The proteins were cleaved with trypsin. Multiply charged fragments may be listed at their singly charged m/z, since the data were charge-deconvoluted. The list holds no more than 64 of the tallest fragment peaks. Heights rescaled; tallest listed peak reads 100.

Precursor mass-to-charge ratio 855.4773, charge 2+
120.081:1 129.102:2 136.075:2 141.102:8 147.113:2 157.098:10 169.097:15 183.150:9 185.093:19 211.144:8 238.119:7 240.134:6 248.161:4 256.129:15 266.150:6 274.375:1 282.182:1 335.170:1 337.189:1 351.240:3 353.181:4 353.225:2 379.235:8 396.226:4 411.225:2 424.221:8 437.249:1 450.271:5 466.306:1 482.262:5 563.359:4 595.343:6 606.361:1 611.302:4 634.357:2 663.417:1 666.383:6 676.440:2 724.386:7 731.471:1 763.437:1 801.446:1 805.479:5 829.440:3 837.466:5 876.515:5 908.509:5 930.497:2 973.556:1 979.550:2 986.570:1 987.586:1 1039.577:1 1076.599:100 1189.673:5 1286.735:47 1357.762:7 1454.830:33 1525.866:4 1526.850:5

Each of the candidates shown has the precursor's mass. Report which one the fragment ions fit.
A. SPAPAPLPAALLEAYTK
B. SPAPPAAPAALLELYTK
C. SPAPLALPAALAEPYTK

The peptide is SPAPAPLPAALLEAYTK (A). Series b and y, matched ions: 23 for A, 12 for B and 11 for C.

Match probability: 99%
Annotated peaks:
y1-H2O 129.102
Imm-Y 136.075
int PA-CO 141.102
y1 147.113
a2 157.098
int PA 169.097
int PL-CO 183.150
b2 185.093
int PL 211.144
b3-H2O 238.119
int APA 240.134
y2 248.161
b3 256.129
int PAP 266.150
int APL 282.182
b4-H2O 335.170
int PAPA 337.189
b4 353.181
int PAPL 379.235
a5 396.226
y3 411.225
b5 424.221
int PLPAA 450.271
int PAALL 466.306
y4 482.262
int PLPAAL 563.359
y11²⁺ 595.343
a7 606.361
y5 611.302
b7 634.357
y6 724.386
y15²⁺ 763.437
y7 837.466
y8 908.509
y9 979.550
b11 986.570
y10 1076.599
y11 1189.673
y12 1286.735
y13 1357.762
y14 1454.830
y15 1525.866